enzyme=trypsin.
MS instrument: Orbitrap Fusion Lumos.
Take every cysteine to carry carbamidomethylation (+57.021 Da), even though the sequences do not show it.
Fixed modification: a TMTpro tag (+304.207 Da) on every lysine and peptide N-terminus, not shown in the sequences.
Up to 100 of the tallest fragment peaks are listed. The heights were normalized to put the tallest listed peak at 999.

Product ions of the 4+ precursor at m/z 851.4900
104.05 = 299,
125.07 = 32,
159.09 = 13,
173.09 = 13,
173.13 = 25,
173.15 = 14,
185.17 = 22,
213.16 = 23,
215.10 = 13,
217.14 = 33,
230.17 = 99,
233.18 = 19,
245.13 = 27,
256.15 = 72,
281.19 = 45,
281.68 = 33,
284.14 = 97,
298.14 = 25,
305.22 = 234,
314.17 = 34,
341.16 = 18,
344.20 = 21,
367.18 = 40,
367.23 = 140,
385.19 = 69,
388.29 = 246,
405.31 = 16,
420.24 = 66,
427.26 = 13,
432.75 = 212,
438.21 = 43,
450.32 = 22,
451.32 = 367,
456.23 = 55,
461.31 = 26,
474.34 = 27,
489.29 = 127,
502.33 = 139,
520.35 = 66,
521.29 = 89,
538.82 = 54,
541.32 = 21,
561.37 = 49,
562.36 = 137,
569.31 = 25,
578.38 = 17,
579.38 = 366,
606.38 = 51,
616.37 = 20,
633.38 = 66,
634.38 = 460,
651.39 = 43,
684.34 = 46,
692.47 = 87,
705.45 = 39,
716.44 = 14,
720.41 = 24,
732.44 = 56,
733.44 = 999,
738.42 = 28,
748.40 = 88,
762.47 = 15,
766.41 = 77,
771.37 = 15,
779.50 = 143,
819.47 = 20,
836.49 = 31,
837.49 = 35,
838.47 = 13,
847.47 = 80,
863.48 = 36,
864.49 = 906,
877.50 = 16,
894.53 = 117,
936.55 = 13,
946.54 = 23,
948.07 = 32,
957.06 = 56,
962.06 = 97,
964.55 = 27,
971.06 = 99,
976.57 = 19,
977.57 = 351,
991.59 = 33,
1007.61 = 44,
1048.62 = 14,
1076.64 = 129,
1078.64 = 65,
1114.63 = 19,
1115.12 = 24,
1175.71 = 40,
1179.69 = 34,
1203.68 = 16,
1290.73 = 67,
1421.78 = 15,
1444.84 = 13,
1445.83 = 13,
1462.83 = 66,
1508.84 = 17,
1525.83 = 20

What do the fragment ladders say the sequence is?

The precursor has m/z 851.4900 and charge 4+, which gives a neutral mass of 3401.931 Da.

y series, read from the C-terminus, beginning at water plus a proton (19.018):
y1 451.32: +432.30 = K(+304.21)
y2 579.38: +128.06 = Q
y3 692.47: +113.09 = L/I
y4 779.50: +87.03 = S
y5 894.53: +115.03 = D
y6 1007.61: +113.08 = L/I
y7 1078.64: +71.03 = A
y8 1179.69: +101.05 = T
y10 1462.83: +283.14 = a gap that may be P + W (this step gives no order)
MH+ - last y ion: 1940.11 = residues not identified by this step

b ladder, read from the N-terminal end, beginning with a proton (1.007):
b1 420.24: +419.23 = D with the terminal +304.21
b2 521.29: +101.05 = T
b3 634.38: +113.09 = L/I
b4 733.44: +99.06 = V
b5 864.49: +131.05 = M
b6 977.57: +113.08 = L/I
b7 1076.64: +99.07 = V
b8 1175.71: +99.07 = V
b9 1290.73: +115.02 = D
b10 1421.78: +131.05 = M

The complement of y 1462.83 lies 519.34 from b 1421.78: a gap that may be K(+304.21) + S (this step gives no order)

Combined: DTLVMLVVDM[gap 519.34][gap 283.14]TALDSLQK. These steps give only the mass of each gap. L stands for leucine or isoleucine, which have the same mass.

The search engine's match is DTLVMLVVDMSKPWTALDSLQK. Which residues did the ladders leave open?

519.34: SK[TMTpro], 519.334 by calculation
283.14: PW, 283.132 by calculation
Calculated mass 3401.912 Da; observed 3401.931 Da.

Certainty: firm
What each peak is:
451.32: y1
579.38: y2
692.47: y3
779.50: y4
894.53: y5
1007.61: y6
1078.64: y7
1179.69: y8
1462.83: y10
948.07: y11²⁺
991.59: y12²⁺
1114.63: y14²⁺
420.24: b1
521.29: b2
634.38: b3
733.44: b4
864.49: b5
977.57: b6
1076.64: b7
1175.71: b8
1290.73: b9
1421.78: b10
971.06: b12²⁺
561.37: y2-H2O
562.36: y2-NH3
281.68: y2-NH3²⁺
762.47: y4-NH3
877.50: y5-NH3
616.37: b3-H2O
962.06: b12-H2O²⁺
606.38: a3
705.45: a4
836.49: a5
173.09: TA internal
185.17: LV-CO internal
213.16: LV internal
215.10: VD internal
217.14: ML-CO internal
245.13: ML internal
256.15: PW-CO internal
284.14: PW internal
314.17: VVD internal
344.20: LVM internal
367.18: PWT-H2O internal
385.19: PWT internal
427.26: LVVD internal
456.23: PWTA internal
502.33: SK-H2O internal
520.35: SK internal
569.31: PWTAL internal
633.38: MSK-H2O internal
651.39: MSK internal
684.34: PWTALD internal
716.44: KPW internal
766.41: DMSK internal
104.05: Imm-M
159.09: Imm-W
305.22: whole tag